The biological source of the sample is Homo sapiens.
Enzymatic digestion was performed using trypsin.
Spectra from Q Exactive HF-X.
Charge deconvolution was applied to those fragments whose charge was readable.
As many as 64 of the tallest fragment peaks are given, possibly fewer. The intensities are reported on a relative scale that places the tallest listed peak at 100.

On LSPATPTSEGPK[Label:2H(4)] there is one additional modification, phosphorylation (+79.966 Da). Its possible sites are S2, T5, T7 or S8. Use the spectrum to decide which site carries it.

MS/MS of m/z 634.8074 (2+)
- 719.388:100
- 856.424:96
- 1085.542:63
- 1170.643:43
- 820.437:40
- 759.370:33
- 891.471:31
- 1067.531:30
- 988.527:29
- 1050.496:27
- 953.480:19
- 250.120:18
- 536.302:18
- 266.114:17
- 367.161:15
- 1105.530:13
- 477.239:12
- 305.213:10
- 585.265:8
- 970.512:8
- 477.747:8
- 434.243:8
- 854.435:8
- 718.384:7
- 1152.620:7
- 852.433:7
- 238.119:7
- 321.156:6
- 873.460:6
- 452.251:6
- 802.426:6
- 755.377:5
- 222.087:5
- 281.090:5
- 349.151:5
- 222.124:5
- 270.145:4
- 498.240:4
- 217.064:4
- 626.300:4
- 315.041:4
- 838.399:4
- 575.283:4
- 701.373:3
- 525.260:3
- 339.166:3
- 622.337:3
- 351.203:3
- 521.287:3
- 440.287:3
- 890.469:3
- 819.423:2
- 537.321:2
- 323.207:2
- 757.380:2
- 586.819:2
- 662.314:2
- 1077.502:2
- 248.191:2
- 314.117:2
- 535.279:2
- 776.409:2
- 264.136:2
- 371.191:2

site: S2 | peptide: LS[Phospho]PATPTSEGPK[Label:2H(4)]. The observation of y8+ at 820.437, y9+ at 891.471 and y10+ at 988.527 is consistent with S2 and inconsistent with T5. There is a fit between y7+ at 719.388, y8+ at 820.437 and y9+ at 891.471 and S2, and none between y7+ at 719.388, y8+ at 820.437 and y9+ at 891.471 and T7. Ion evidence (y7+ at 719.388, y8+ at 820.437 and y9+ at 891.471) fits S2, not S8.

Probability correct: 99%
Fragment matches: y2+ 248.191, internal PAT 270.145, b2+ 281.090, y3+ 305.213, b4-H3PO4+ 351.203, internal ATPT 371.191, b5-H3PO4+ 452.251, y5+ 521.287, y6+ 622.337, p-NH3++ 626.300, y7-H2O+ 701.373, y7+ 719.388, y8-H2O+ 802.426, y8+ 820.437, y9-H2O+ 873.460, y9+ 891.471, y10-H2O+ 970.512, y10+ 988.527